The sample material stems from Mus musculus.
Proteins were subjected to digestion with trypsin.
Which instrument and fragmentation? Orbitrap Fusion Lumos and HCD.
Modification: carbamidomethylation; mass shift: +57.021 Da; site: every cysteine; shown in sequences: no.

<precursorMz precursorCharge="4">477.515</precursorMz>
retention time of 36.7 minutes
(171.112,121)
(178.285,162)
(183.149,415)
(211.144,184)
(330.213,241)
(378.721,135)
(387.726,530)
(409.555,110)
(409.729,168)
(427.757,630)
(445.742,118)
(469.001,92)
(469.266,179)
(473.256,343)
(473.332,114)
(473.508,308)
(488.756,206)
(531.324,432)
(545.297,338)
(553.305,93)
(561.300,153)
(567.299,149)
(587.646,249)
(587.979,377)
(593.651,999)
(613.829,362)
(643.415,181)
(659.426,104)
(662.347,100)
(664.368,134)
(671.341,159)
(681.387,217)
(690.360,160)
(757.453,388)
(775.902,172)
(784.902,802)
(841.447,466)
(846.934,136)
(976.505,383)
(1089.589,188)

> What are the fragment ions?
y15+++ at 593.651 | y13++ at 784.902 | y6++ at 387.726 | y14++ at 841.447 | y4 at 531.324 | int(PL-CO) at 183.149 | y8 at 976.505 | b15+++ M+1 at 587.979 | y10++ at 613.829 | precursor-NH3++++ at 473.256 | y9++ at 545.297 | precursor-NH3++++ M+1 at 473.508 | b15+++ at 587.646 | y5++ at 330.213 | b6 at 681.387 | y8++ at 488.756 | y9 at 1089.589 | int(PL) at 211.144 | y13-H2O++ at 775.902 | b7++ at 409.729 | int(PLNIDH) at 690.360 | y11++ at 671.341 | y14+++ at 561.300 | b10++ at 567.299 | y6-H2O++ at 378.721 | b6-NH3 at 664.368 | y10+++ at 409.555 | y5 at 659.426

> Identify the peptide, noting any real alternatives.
* KPLNIDHLSDDKLRDK, 99%

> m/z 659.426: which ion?
m/z 659.426 is identified as y5, representing the last 5 residues (KLRDK), charge 1+.